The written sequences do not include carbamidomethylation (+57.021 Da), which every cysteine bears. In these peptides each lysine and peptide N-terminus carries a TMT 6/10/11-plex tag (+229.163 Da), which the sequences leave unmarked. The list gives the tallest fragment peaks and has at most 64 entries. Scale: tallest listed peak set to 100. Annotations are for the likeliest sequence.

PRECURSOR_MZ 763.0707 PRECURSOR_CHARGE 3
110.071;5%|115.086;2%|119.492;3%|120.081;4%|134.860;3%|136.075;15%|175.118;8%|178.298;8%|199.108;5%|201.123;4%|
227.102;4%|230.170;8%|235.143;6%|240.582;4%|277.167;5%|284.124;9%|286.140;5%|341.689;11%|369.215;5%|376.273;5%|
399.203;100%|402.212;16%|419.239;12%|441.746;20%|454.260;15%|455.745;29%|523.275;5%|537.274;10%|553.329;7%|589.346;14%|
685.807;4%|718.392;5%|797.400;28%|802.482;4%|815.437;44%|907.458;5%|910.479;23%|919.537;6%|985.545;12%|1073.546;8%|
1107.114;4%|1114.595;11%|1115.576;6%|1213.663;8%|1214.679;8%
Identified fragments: none made
Ranked matches: none found

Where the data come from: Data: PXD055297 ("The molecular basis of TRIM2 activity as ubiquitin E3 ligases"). Species listed for the study: Homo sapiens and Mus musculus. Sample conditions: method: TMT isobaric labelling, high pH reversed-phase fractionation, nanoLC-MS/MS DDA; fraction: fraction 10. The protease used was trypsin. Spectra were acquired by HCD fragmentation.